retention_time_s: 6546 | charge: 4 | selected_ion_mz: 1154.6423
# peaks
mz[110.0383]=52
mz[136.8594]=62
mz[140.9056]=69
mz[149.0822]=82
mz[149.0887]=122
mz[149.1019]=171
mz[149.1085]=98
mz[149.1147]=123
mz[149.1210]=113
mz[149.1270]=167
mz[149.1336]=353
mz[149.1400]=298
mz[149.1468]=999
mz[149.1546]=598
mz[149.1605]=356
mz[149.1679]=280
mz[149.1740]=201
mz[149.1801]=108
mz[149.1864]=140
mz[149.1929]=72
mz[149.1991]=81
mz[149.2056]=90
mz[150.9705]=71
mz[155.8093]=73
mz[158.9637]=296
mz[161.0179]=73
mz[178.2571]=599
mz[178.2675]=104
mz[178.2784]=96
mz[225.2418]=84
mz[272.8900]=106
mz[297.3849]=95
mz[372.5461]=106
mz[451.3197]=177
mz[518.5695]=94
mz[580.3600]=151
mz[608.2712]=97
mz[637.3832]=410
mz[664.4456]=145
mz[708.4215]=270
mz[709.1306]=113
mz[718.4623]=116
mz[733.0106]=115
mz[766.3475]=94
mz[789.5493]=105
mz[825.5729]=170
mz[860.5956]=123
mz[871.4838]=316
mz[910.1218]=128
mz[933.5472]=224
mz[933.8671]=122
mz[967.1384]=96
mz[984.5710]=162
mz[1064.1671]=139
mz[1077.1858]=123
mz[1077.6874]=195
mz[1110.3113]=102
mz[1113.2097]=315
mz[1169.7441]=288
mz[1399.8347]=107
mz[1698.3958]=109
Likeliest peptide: [TMTpro]-VK[TMTpro]K[TMTpro]PVIAAVNGYALGGGC[Carbamidomethyl]ELAMMC[Carbamidomethyl]DIIYAGEK[TMTpro] (90%)
PTMs: a TMTpro tag on the N-terminus, a TMTpro tag on K2, a TMTpro tag on K3, carbamidomethylation on C18, carbamidomethylation on C24 and a TMTpro tag on K32
Monoisotopic mass: 4614.5192 Da
Matched intensity: 23%
Bonds covered: 12 of 31
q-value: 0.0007
Protein match: Enoyl-CoA hydratase, mitochondrial (Echs1, Q8BH95)
Position in protein: 126-157
Measured neutral mass: 4614.540 Da
Assigned peaks:
- y1+, 451.3197
- y2+, 580.3600
- y3+, 637.3832
- y4+, 708.4215
- b12+++, 718.4623
- b5++, 733.0106
- b6++, 789.5493
- b8++, 860.5956
- y5+, 871.4838
- b9++, 910.1218
- b10++, 967.1384
- y6+, 984.5710
- b12++, 1077.1858
- b12++ isotope, 1077.6874

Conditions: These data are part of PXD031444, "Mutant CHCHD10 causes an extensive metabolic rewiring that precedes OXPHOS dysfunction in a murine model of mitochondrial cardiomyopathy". The sample comes from Mus musculus. Experimental condition: material: heart. Cleaved with trypsin. Fragmentation was carried out by HCD, with Orbitrap Fusion Lumos as the instrument.